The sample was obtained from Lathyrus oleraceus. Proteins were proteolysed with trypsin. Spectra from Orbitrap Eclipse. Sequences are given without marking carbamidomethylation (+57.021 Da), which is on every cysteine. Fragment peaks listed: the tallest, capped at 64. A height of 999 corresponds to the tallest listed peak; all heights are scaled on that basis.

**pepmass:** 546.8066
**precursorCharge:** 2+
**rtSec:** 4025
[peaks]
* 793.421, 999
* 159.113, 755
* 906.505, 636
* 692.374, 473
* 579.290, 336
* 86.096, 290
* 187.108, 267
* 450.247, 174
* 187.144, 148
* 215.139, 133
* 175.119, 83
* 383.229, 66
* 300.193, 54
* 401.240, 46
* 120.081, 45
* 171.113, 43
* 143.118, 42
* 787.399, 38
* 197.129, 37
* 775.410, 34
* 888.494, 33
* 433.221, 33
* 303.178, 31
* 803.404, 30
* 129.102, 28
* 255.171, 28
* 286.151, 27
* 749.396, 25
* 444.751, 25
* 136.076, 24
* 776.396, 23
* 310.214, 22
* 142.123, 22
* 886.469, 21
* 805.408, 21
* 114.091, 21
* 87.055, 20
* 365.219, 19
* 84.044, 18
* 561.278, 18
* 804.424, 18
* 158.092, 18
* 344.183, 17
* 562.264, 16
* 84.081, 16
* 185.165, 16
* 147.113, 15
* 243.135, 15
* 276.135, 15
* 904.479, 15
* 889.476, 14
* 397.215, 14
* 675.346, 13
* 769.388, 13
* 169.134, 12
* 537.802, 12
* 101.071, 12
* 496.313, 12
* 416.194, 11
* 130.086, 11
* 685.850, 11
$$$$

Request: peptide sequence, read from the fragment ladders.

For the precursor at m/z 546.8066 in charge state 2+, the neutral mass is 1091.599 Da.

y series, read from the C-terminus, beginning at water plus a proton (19.018):
y1 175.119: +156.101 = R
y2 303.178: +128.059 = Q
y3 450.247: +147.069 = F
y4 579.290: +129.043 = E
y5 692.374: +113.084 = L/I
y6 793.421: +101.047 = T
y7 906.505: +113.084 = L/I
The gap from the last y ion to the whole peptide (MH+) is 186.10, which corresponds to a gap, perhaps S + V

b series, reading in from the N-terminus, initial value a proton (1.007):
b2 187.108: +186.101 = a gap, perhaps S + V
b3 300.193: +113.085 = L/I
b4 401.240: +101.047 = T

Together the steps give [186.101]LTLEFQR, with each open stretch written as its mass. I and L are not distinguished.

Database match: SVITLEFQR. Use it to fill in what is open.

186.101: SV, 186.100 by calculation
Calculated mass 1091.598 Da; observed 1091.599 Da.

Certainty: very strong
Marked peaks: 84.044 -> E-H2O immonium, 86.096 -> L/I immonium, 101.071 -> Q immonium, 120.081 -> F immonium, 158.092 -> y1-NH3, 159.113 -> a2, 175.119 -> y1, 187.108 -> b2, 187.144 -> IT-CO internal, 197.129 -> IT-H2O internal, 215.139 -> IT internal, 243.135 -> LE internal, 276.135 -> FQ internal, 286.151 -> y2-NH3, 300.193 -> b3, 303.178 -> y2, 344.183 -> TLE internal, 383.229 -> b4-H2O, 397.215 -> y6++, 401.240 -> b4, 433.221 -> y3-NH3, 444.751 -> y7-H2O++, 450.247 -> y3, 496.313 -> b5-H2O, 537.802 -> p-H2O++, 561.278 -> y4-H2O, 562.264 -> y4-NH3, 579.290 -> y4, 675.346 -> y5-NH3, 692.374 -> y5, 775.410 -> y6-H2O, 776.396 -> y6-NH3, 793.421 -> y6, 888.494 -> y7-H2O, 889.476 -> y7-NH3, 906.505 -> y7